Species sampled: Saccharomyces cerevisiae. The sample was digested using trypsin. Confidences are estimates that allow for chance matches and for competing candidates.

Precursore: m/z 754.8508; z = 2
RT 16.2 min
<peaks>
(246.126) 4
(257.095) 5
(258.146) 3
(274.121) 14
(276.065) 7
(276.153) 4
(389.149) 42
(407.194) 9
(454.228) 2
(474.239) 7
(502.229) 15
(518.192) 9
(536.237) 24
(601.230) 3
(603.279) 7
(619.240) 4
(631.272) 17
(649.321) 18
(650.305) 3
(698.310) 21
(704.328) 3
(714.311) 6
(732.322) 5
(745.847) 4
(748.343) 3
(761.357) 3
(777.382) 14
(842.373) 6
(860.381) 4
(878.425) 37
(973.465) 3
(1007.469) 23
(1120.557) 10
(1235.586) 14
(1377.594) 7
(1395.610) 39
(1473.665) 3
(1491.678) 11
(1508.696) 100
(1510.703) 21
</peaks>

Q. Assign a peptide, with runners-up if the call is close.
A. {"LC(+57.02)DLETQLEMEK": "almost certain, 99%"}

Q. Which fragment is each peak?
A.
- 276.153: y2
- 407.194: y3
- 536.237: y4
- 649.321: y5
- 777.382: y6
- 878.425: y7
- 1007.469: y8
- 1120.557: y9
- 1235.586: y10
- 1395.610: y11
- 698.310: y11^2+
- 274.121: b2
- 389.149: b3
- 502.229: b4
- 631.272: b5
- 732.322: b6
- 860.381: b7
- 973.465: b8
- 258.146: y2-H2O
- 1377.594: y11-H2O
- 714.311: b6-H2O
- 842.373: b7-H2O
- 246.126: a2
- 474.239: a4
- 603.279: a5
- 704.328: a6
- 745.847: prec-H2O^2+
- 1508.696: prec
- 276.065: internal C(+57.02)D
- 518.192: internal C(+57.02)DLE